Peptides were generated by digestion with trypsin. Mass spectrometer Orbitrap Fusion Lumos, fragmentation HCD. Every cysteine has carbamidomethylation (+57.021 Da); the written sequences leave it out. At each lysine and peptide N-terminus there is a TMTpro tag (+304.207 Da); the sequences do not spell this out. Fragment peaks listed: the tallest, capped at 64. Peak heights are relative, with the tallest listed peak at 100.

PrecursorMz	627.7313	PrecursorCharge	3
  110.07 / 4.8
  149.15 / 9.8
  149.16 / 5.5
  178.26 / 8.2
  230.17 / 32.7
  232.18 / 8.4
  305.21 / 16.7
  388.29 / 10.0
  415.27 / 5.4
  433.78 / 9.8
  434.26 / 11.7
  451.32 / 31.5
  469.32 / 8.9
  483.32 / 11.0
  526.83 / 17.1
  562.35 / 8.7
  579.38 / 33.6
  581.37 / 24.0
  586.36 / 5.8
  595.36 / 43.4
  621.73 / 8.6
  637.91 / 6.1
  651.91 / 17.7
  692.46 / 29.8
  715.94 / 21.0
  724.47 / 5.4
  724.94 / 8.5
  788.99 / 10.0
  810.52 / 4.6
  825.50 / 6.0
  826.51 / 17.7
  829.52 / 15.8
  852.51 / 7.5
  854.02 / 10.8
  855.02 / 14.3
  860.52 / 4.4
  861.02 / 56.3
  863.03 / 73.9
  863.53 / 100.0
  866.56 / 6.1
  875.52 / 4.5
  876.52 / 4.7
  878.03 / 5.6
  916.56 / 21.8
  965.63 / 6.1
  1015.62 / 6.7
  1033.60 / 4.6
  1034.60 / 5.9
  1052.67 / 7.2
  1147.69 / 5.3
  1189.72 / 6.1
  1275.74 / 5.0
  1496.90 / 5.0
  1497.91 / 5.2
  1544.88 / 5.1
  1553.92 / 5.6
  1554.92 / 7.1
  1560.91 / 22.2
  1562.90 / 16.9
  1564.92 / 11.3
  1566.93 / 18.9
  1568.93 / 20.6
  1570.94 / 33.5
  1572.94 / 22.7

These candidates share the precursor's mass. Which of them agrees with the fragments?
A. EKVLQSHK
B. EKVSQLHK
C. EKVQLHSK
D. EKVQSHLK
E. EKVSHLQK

E: EKVSHLQK. How many b and y ions match? 10 for A, 14 for B, 10 for C, 10 for D and 19 for E.

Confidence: 0.99
What each peak is:
ion	m/z
b5++	595.36
y2	579.38
y1	451.32
y3	692.46
y5	916.56
b7++	715.94
b6++	651.91
b4++	526.83
whole tag	305.21
y4	829.52
b1	434.26
b3++	483.32
b2++	433.78
y2-NH3	562.35
precursor-H2O+++	621.73
b4	1052.67
y6	1015.62
b3	965.63
b2	866.56
b5	1189.72
b5-H2O++	586.36
y4++	415.27
y7++	724.47
imm(H)	110.07